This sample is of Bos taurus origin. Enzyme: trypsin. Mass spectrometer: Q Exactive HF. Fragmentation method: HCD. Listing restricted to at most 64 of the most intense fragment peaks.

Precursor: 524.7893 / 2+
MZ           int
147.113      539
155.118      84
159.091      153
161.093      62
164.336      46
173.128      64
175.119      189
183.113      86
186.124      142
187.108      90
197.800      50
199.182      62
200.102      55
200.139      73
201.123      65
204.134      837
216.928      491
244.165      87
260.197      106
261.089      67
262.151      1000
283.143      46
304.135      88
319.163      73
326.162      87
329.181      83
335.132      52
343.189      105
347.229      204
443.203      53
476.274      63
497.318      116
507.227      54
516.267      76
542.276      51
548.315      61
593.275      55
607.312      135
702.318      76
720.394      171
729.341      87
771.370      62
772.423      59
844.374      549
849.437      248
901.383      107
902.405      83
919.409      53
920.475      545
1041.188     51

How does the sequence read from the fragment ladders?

The uncharged mass of the precursor at m/z 524.7893 (2+) is 1047.564 Da.

y ladder (C-terminus first), start = water + proton (19.018):
y1 147.113: +128.095 = K
y2 260.197: +113.084 = L/I
y3 347.229: +87.032 = S
y4 476.274: +129.045 = E
y5 607.312: +131.038 = M
y6 720.394: +113.082 = L/I
y7 849.437: +129.043 = E
y8 920.475: +71.038 = A
Interval from the last y ion to the full peptide (MH+): 128.10 = K

Reading from the N-terminal end, the b series starts at a proton (1.007):
b2 200.139: +199.132 = a gap (could be A + K, in either order)
b3 329.181: +129.042 = E

Calculated mass 1047.563 Da; matched peptide KAEIMESIK. Note that the steps do not separate L from I.

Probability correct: 99%
Fragment assignments: 147.113 = y_1, 260.197 = y_2, 347.229 = y_3, 476.274 = y_4, 607.312 = y_5, 720.394 = y_6, 849.437 = y_7, 920.475 = y_8, 200.139 = b_2, 329.181 = b_3, 183.113 = b_2-17, 771.370 = b_7-18